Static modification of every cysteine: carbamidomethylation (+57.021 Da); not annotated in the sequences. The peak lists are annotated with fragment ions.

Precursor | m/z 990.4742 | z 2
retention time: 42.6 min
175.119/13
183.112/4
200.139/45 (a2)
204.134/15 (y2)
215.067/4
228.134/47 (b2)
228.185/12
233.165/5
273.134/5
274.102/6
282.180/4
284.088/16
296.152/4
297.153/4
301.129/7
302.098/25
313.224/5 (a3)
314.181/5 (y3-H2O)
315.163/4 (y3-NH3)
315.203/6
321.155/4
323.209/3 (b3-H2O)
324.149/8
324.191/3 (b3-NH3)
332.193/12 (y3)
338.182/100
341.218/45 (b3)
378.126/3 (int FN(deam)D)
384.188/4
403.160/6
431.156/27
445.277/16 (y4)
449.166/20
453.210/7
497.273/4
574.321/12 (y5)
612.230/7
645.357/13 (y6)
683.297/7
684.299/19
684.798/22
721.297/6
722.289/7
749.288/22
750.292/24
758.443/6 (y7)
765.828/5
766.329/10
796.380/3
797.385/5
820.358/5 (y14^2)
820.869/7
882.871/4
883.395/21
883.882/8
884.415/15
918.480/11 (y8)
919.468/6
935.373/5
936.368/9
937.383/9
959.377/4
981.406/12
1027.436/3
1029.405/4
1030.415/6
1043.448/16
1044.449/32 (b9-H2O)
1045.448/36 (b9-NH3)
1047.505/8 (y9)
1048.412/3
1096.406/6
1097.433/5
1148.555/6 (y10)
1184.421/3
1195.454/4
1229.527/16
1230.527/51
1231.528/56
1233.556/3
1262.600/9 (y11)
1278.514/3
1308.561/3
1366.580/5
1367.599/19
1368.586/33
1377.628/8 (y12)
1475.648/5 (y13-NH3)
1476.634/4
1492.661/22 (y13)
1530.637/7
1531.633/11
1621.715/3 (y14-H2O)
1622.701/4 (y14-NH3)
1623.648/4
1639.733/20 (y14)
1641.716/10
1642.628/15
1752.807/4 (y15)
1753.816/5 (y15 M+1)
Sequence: NLLFN(deam)DNTECLAELQGK, 0.98
Modifications: deamidation on N5
Calculated mass: 1978.9306 Da
Error: +1.6 ppm
Explained intensity: 33%
Cleavages seen: 14 of 16
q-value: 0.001
Species: Equus caballus
Neutral mass: 1978.934 Da
Order taken from the database: N1-L2, G16-K17

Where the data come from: Origin (species): Equus caballus. Sample conditions: material: spermatozoa (semen pellet). Cleaved with trypsin. MS2 spectra: HCD, acquired on Q Exactive HF.